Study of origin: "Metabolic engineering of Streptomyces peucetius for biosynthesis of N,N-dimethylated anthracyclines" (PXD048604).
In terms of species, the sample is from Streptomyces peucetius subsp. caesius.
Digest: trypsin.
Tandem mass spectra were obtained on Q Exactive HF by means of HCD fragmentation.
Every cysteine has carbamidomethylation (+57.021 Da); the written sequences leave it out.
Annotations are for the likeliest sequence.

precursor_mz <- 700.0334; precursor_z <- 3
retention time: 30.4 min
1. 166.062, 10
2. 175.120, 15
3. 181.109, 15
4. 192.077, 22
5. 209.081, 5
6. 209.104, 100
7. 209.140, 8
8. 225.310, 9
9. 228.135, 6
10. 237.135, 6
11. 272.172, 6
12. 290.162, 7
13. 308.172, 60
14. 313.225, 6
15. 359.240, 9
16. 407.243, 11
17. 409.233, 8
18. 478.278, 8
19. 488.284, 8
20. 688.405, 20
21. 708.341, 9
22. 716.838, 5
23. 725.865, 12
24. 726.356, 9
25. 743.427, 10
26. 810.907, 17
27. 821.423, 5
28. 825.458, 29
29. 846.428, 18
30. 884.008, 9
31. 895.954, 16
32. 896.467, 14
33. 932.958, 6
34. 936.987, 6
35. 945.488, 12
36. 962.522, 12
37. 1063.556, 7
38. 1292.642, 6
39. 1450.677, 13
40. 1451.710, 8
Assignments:
| m/z | ion |
|---|---|
| 175.12 | y1 +R |
| 359.24 | y3 +LA |
| 488.28 | y4 +E |
| 688.41 | y6 +SI |
| 825.46 | y7 +H |
| 962.52 | y8 +H |
| 1063.56 | y9 +T |
| 1292.64 | y11 +ND |
| 1450.68 | y13 +GT |
| 725.87 | y13²⁺ |
| 810.91 | y15²⁺ +GI |
| 846.43 | y16²⁺ +A |
| 895.95 | y17²⁺ +V |
| 945.49 | y18²⁺ +V |
| 209.10 | b2 +AH |
| 308.17 | b3 +V |
| 407.24 | b4 +V |
| 478.28 | b5 +A |
| 716.84 | y13-H2O²⁺ |
| 936.99 | y18-NH3²⁺ |
| 290.16 | b3-H2O |
| 181.11 | a2 |
| 209.14 | int(HV-CO) |
| 228.14 | int(VAG) |
| 237.14 | int(HV) |
Candidate: AHVVAGIGTNDTHHSIELAR (0.99)
Formula: C89H144N30O29
Precursor error: +3.2 ppm
Backbone bonds with an ion: 13 of 19
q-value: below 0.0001
Order not fixed by the main ion series: A1-H2, G6-I7, G8-T9, N10-D11, S15-I16, L18-A19